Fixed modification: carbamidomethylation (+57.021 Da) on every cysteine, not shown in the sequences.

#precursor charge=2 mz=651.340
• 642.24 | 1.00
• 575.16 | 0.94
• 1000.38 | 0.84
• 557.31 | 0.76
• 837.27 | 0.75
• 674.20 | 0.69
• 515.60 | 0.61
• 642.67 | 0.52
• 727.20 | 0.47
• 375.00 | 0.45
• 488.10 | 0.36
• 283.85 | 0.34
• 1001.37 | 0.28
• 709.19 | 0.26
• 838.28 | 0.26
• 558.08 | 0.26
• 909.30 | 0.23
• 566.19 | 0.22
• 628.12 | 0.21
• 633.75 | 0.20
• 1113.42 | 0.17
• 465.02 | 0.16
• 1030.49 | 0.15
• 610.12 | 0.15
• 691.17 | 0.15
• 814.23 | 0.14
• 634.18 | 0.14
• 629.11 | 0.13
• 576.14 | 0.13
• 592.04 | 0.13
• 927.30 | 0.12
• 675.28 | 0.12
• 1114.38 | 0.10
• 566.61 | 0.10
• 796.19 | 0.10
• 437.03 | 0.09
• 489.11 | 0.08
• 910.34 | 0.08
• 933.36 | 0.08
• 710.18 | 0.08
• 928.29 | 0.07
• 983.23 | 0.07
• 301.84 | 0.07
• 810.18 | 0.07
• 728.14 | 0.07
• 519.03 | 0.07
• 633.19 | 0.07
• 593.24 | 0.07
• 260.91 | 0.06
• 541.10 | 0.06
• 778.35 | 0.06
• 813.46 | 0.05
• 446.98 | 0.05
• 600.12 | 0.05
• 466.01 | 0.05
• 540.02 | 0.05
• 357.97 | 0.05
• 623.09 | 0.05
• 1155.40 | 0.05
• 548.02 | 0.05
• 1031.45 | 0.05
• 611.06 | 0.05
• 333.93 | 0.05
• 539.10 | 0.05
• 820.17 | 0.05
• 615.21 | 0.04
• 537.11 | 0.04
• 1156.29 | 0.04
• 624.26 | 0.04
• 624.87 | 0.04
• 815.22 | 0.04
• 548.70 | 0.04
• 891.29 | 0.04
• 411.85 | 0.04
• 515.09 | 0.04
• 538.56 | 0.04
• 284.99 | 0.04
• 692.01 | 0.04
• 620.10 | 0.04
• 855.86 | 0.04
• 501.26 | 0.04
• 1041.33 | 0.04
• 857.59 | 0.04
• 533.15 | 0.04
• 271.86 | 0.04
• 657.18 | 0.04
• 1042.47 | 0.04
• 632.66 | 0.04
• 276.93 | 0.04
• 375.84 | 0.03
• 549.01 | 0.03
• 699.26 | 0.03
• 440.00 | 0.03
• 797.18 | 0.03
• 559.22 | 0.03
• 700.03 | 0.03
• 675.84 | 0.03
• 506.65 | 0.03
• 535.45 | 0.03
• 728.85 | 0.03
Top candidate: STIYYVSLNNK
Match confidence: 0.99
Modified residues: none
Elemental formula: C59H92N14O19
Monoisotopic mass: 1300.6663 Da
Matched intensity: 66%
Cleavages seen: 9 of 10
Residues the ladder does not order: S1-T2
Ion assignments:
m/z 260.91: y2
m/z 357.97: y3-NH3
m/z 375.00: y3
m/z 375.84: y3 iso1
m/z 437.03: a4
m/z 446.98: b4-H2O
m/z 465.02: b4
m/z 466.01: b4 iso1
m/z 488.10: y4
m/z 489.11: y4 iso1
m/z 557.31: y9²⁺
m/z 575.16: y5
m/z 576.14: y5 iso1
m/z 600.12: a5
m/z 610.12: b5-H2O
m/z 611.06: b5-H2O iso1
m/z 628.12: b5
m/z 642.24: precursor-H2O²⁺
m/z 657.18: y6-NH3
m/z 674.20: y6
m/z 675.28: y6 iso1
m/z 709.19: b6-H2O
m/z 710.18: b6-H2O iso1
m/z 727.20: b6
m/z 728.14: b6 iso1
m/z 796.19: b7-H2O
m/z 797.18: b7-H2O iso1
m/z 814.23: b7
m/z 815.22: b7 iso1
m/z 837.27: y7
m/z 838.28: y7 iso1
m/z 909.30: b8-H2O
m/z 910.34: b8-H2O iso1
m/z 927.30: b8
m/z 928.29: b8 iso1
m/z 1000.38: y8
m/z 1001.37: y8 iso1
m/z 1041.33: b9
m/z 1113.42: y9
m/z 1114.38: y9 iso1
m/z 1155.40: b10
m/z 1156.29: b10 iso1

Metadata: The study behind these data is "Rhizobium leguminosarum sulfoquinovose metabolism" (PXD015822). Derived from Rhizobium cf. leguminosarum. Conditions of this sample: material: whole cell lysate; treatment: sulfoquinovose. For digestion, trypsin was used. The spectra come from LTQ Orbitrap Elite, and fragmentation was by CID. The fragment scans are low resolution (about ±0.5 m/z).